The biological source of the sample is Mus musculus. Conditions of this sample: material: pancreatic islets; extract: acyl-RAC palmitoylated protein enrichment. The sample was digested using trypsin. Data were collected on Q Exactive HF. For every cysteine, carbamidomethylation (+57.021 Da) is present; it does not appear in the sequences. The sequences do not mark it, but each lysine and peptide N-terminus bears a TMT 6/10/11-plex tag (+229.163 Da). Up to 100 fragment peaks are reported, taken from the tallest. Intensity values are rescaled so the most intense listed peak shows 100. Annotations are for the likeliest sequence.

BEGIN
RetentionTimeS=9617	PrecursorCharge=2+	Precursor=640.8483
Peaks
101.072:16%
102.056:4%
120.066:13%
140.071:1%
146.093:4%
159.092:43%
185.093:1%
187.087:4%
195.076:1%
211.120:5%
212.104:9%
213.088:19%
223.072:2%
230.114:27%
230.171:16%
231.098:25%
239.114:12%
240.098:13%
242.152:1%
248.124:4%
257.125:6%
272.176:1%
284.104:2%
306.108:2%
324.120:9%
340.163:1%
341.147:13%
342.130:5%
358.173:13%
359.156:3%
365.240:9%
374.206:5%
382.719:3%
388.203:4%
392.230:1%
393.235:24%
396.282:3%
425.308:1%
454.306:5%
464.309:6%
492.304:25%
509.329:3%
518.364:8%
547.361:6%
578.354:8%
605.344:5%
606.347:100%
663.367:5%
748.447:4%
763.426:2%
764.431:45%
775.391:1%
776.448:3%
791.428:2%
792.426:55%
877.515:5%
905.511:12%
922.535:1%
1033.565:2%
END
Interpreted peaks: 120.066 y1 | 248.124 y2 | 393.235 b1 | 492.304 b2 | 606.347 b3 | 792.426 b4 | 905.511 b5 | 1033.565 b6 | 102.056 y1-H2O | 230.114 y2-H2O | 231.098 y2-NH3 | 358.173 y3-H2O | 359.156 y3-NH3 | 365.240 a1 | 464.309 a2 | 578.354 a3 | 764.431 a4 | 877.515 a5 | 242.152 IQ internal | 257.125 QQ internal | 101.072 imm Q | 159.092 imm W | 230.171 intact tag
Match: YVNWIQQT
Assignment confidence: 99%
Other possibilities: nothing close
PTMs: only the fixed ones; Precursor error: +4.4 ppm; Matched intensity: 73%; Backbone bonds with an ion: 7 of 7; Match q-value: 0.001; Order taken from the database: none